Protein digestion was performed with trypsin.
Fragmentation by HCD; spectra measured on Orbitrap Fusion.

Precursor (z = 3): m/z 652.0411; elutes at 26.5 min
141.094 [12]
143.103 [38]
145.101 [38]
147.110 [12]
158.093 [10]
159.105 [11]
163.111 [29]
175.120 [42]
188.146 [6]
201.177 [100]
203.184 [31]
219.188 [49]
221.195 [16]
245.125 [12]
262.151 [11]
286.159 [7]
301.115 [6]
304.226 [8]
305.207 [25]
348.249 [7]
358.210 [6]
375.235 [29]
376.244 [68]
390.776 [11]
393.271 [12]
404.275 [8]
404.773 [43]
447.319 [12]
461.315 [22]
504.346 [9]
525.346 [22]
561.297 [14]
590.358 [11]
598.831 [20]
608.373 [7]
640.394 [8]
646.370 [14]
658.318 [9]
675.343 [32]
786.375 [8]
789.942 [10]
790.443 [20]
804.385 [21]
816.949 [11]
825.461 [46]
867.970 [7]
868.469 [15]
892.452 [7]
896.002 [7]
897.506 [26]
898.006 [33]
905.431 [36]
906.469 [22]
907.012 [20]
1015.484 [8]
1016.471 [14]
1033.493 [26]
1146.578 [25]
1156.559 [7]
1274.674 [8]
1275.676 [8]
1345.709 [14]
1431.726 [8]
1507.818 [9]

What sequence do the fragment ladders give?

The precursor at m/z 652.0411, charge 3+, has a neutral mass of 1953.101 Da.

y series read C-terminus first; origin at water plus a proton (19.018):
y1 175.120: +156.102 = R
y2 262.151: +87.031 = S
y3 375.235: +113.084 = L/I
y 561.297: +186.062 = tentatively W, or A + D, or E + G, order unknown
y 675.343: +114.046 = N
y 804.385: +129.042 = E
y 905.431: +101.046 = T
y 1033.493: +128.062 = Q
y 1146.578: +113.085 = L/I
Subtract the last y ion from the whole peptide (MH+): 807.53 = tentatively A + K(+304.21), after taking off the terminal +304.21, order unknown

So far the sequence reads {807.53}LQTEN{186.062}LSR, with masses in place of the unread parts. L = Leu or Ile.

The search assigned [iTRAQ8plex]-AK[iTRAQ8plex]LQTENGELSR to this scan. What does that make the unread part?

[iTRAQ8plex]-AK[iTRAQ8plex] accounts for the 807.53 gap (calc. 807.543).
GE accounts for the 186.062 gap (calc. 186.064).
Total: 1953.110 Da calculated, 1953.101 Da from the precursor.

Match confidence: 0.99
Marked peaks: 158.093: y1-NH3; 175.120: y1; 245.125: y2-NH3; 262.151: y2; 301.115: ENG internal; 348.249: a1; 358.210: y3-NH3; 375.235: y3; 376.244: b1; 404.773: b2^2+; 461.315: b3^2+; 525.346: b4^2+; 561.297: y5; 640.394: b6^2+; 646.370: p-NH3^3+; 658.318: y6-NH3; 675.343: y6; 786.375: y7-H2O; 789.942: y11^2+; 790.443: b9^2+; 804.385: y7; 905.431: y8; 1015.484: y9-H2O; 1016.471: y9-NH3; 1033.493: y9; 1146.578: y10